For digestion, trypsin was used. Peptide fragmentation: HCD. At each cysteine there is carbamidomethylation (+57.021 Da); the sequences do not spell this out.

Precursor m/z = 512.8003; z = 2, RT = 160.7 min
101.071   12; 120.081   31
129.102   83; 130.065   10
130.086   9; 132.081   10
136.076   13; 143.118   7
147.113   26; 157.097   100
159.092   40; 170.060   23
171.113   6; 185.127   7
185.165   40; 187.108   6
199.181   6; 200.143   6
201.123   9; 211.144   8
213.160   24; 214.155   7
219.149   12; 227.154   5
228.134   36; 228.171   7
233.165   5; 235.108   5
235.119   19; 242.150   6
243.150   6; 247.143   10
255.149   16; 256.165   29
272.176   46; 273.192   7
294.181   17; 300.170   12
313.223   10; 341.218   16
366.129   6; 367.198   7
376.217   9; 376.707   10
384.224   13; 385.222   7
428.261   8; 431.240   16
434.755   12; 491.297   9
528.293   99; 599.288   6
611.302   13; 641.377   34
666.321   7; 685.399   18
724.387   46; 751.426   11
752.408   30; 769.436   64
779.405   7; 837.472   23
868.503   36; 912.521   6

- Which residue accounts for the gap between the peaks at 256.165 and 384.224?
  A gap of 128.059 fits glutamine (Q), residue mass 128.059.

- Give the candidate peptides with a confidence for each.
  [+43.0058]-LVQIPHFK
Confidence: very strong, 99%

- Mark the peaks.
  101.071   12 immonium Q; 120.081   31 immonium F
129.102   83 a1+; 130.065   10 none
130.086   9 y1-NH3+; 132.081   10 none
136.076   13 none; 143.118   7 none
147.113   26 y1+; 157.097   100 b1+
159.092   40 none; 170.060   23 none
171.113   6 none; 185.127   7 none
185.165   40 none; 187.108   6 none
199.181   6 none; 200.143   6 none
201.123   9 none; 211.144   8 internal IP
213.160   24 none; 214.155   7 internal QI-CO
219.149   12 none; 227.154   5 none
228.134   36 internal VQ; 228.171   7 a2+
233.165   5 none; 235.108   5 none
235.119   19 internal PH; 242.150   6 internal QI
243.150   6 none; 247.143   10 none
255.149   16 none; 256.165   29 b2+
272.176   46 none; 273.192   7 none
294.181   17 y2+; 300.170   12 none
313.223   10 none; 341.218   16 internal VQI
366.129   6 none; 367.198   7 b3-NH3+
376.217   9 none; 376.707   10 y6-NH3++
384.224   13 b3+; 385.222   7 y6++
428.261   8 none; 431.240   16 y3+
434.755   12 y7++; 491.297   9 none
528.293   99 y4+; 599.288   6 none
611.302   13 none; 641.377   34 y5+
666.321   7 none; 685.399   18 none
724.387   46 none; 751.426   11 none
752.408   30 y6-NH3+; 769.436   64 y6+
779.405   7 none; 837.472   23 none
868.503   36 y7+; 912.521   6 none

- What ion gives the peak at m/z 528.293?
  You are looking at y4+ at m/z 528.293, which corresponds to the last 4 residues (PHFK), charge 1+.

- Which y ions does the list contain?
  y1, y2, y3, y4, y5, y6 and y7.